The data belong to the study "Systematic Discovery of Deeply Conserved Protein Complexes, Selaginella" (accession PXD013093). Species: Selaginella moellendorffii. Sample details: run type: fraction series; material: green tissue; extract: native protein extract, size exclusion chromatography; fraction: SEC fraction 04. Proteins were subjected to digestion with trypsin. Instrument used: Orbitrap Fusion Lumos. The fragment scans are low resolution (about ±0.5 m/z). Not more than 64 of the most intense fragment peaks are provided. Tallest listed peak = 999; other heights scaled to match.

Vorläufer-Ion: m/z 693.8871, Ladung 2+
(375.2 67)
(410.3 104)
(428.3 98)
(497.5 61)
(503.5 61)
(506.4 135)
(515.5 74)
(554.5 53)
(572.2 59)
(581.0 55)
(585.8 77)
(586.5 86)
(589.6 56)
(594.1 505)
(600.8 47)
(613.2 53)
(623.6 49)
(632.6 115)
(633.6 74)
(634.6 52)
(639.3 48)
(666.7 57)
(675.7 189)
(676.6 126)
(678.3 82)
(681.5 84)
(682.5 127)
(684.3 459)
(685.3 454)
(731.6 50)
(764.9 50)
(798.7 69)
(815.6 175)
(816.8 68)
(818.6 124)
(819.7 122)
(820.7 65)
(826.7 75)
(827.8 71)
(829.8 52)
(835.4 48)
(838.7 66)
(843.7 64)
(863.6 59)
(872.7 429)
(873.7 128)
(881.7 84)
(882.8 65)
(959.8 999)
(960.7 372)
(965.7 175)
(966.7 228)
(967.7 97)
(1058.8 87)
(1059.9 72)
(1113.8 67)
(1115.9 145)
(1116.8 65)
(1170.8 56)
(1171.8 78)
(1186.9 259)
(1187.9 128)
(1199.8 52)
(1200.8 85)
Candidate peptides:
1. TVAGVSGPLVMLDK (99%)
Mods: none | Elemental formula: C61H107N15O19S | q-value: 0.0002 | Measured neutral mass: 1385.760 Da | Residues the ladder does not order: T1-V2, P8-V10, L12-K14
Identified fragments:
(375.2 67) y3
(410.3 104) b5-18
(428.3 98) b5
(497.5 61) b6-18
(503.5 61) ?
(506.4 135) y4
(515.5 74) b6
(554.5 53) b7-18
(572.2 59) ?
(581.0 55) ?
(585.8 77) ?
(586.5 86) ?
(589.6 56) ?
(594.1 505) y12^2+
(600.8 47) ?
(613.2 53) ?
(623.6 49) ?
(632.6 115) ?
(633.6 74) ?
(634.6 52) ?
(639.3 48) ?
(666.7 57) ?
(675.7 189) ?
(676.6 126) ?
(678.3 82) ?
(681.5 84) ?
(682.5 127) ?
(684.3 459) ?
(685.3 454) ?
(731.6 50) ?
(764.9 50) ?
(798.7 69) ?
(815.6 175) y7
(816.8 68) y7 isotope
(818.6 124) ?
(819.7 122) ?
(820.7 65) ?
(826.7 75) ?
(827.8 71) ?
(829.8 52) ?
(835.4 48) ?
(838.7 66) ?
(843.7 64) ?
(863.6 59) b10-18
(872.7 429) y8
(873.7 128) y8 isotope
(881.7 84) b10
(882.8 65) ?
(959.8 999) y9
(960.7 372) y9 isotope
(965.7 175) ?
(966.7 228) ?
(967.7 97) ?
(1058.8 87) y10
(1059.9 72) y10 isotope
(1113.8 67) ?
(1115.9 145) y11
(1116.8 65) y11 isotope
(1170.8 56) ?
(1171.8 78) ?
(1186.9 259) y12
(1187.9 128) y12 isotope
(1199.8 52) ?
(1200.8 85) ?